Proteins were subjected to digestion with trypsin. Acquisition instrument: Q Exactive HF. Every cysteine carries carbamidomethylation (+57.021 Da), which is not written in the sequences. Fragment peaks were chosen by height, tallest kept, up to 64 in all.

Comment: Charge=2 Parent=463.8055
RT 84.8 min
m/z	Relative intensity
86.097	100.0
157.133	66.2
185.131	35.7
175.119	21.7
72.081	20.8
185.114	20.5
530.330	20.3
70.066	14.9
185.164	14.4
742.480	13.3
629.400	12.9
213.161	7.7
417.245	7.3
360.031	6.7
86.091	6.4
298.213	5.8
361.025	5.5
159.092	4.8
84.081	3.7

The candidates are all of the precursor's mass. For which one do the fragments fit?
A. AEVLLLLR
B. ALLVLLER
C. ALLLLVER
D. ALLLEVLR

ALLVLLER, candidate B. Totals of matched b and y ions: 1 for A, 7 for B, 5 for C and 5 for D.

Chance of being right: 0.99
Annotated peaks: 72.081 -> imm(V), 86.097 -> imm(L/I), 157.133 -> a2, 175.119 -> y1, 185.131 -> b2, 185.164 -> internal LV-CO, 213.161 -> internal LV, 298.213 -> b3, 417.245 -> y3, 530.330 -> y4, 629.400 -> y5, 742.480 -> y6